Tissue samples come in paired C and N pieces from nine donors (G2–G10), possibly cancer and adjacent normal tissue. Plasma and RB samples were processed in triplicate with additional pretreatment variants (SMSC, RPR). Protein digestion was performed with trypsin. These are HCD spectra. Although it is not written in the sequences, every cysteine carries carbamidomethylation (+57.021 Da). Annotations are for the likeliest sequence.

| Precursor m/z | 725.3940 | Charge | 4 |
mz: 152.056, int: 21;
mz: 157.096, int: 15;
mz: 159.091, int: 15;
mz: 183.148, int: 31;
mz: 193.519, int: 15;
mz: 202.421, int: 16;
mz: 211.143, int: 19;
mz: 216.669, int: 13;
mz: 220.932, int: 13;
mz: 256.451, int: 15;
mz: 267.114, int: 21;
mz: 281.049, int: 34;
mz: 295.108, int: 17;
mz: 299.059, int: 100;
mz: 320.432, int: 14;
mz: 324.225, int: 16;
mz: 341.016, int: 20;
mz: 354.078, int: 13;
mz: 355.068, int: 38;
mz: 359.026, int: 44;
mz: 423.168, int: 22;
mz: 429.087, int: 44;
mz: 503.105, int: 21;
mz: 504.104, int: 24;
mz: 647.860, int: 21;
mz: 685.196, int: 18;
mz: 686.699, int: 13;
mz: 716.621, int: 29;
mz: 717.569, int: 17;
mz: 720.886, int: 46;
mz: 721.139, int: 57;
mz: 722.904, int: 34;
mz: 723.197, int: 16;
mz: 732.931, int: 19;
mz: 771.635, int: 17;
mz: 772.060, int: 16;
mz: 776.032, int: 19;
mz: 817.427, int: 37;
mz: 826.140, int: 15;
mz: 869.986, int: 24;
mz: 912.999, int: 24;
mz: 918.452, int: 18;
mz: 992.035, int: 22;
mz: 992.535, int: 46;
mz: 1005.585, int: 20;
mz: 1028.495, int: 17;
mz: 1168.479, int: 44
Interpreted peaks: 1005.585 y(9), 912.999 y(17)++, 992.035 y(19)++, 826.140 y(24)+++, 295.108 b(2), 423.168 b(3), 817.427 b(7), 267.114 a(2), 720.886 parent-H2O++++, 721.139 parent-NH3++++, 324.225 internal PLL, 992.535 y(19)++ iso1
Candidate: MYQPLLAVGTSNGSVLVYHLTSGLLHK (prob. 60%) or other (prob. 40%)
Measured neutral mass: 2897.547 Da